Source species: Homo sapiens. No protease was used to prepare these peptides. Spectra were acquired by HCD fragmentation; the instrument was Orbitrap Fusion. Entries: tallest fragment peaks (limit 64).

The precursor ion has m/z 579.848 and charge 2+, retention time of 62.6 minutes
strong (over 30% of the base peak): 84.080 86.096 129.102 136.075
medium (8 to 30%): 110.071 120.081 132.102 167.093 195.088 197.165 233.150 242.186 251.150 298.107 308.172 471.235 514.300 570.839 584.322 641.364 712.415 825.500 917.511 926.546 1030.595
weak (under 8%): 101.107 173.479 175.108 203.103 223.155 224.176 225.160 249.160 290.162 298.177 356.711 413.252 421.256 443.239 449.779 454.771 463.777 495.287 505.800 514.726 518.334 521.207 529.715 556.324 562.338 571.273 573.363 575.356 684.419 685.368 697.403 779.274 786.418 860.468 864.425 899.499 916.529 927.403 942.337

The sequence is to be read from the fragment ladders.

The precursor's neutral mass is 1157.681 Da, given m/z 579.848 and charge 2+.

From a start of water plus a proton (19.018), the y ions read from the C-terminal end:
y1 132.102: +113.084 = L/I
y2 233.150: +101.048 = T
y? 641.364: +408.214 = an open gap
y? 917.511: +276.147 = a mass that would fit L/I + Y
y? 1030.595: +113.084 = L/I
MH+ exceeds the last y ion by 128.09, corresponding to K

b ladder, starting at 1.007 for a proton, read from the N-terminus:
b2 242.186: +241.179 = a mass that would fit K + L/I
b4 518.334: +276.148 = a mass that would fit L/I + Y
b5 575.356: +57.022 = G
b6 712.415: +137.059 = H
b7 825.500: +113.085 = L/I
b8 926.546: +101.046 = T
Remaining mass between the last b ion and MH+ - H2O: 214.13 = a mass that would fit L/I + T

These steps get as far as KL<276.148>GHLTTL, leaving the gaps open. I and L are not distinguished.

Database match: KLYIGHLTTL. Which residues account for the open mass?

YI weighs 276.147, for the gap of 276.148.
The whole peptide comes to 1157.681 Da, against 1157.681 measured.

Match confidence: secure, 99%
Ion assignments: immonium K-NH3 = 84.08, immonium L/I = 86.10, immonium Y = 136.08, immonium H = 110.07, b6 = 712.42, IGH internal = 308.17, y2 = 233.15, y8 = 917.51, GH internal = 195.09, precursor-H2O++ = 570.84, y9 = 1030.60, b7 = 825.50, b8 = 926.55, b9++ = 514.30, b2 = 242.19, y6 = 641.36, YIGH internal = 471.24, HL internal = 251.15, y1 = 132.10, GH-CO internal = 167.09, b8-H2O++ = 454.77, TT internal = 203.10, y8-H2O = 899.50, b6++ = 356.71, a1 = 101.11, b5 = 575.36, b8++ = 463.78, b2-H2O = 224.18, a6 = 684.42, b7++ = 413.25, b2-NH3 = 225.16, HL-CO internal = 223.16, TT-CO internal = 175.11, b4 = 518.33, IGHL internal = 421.26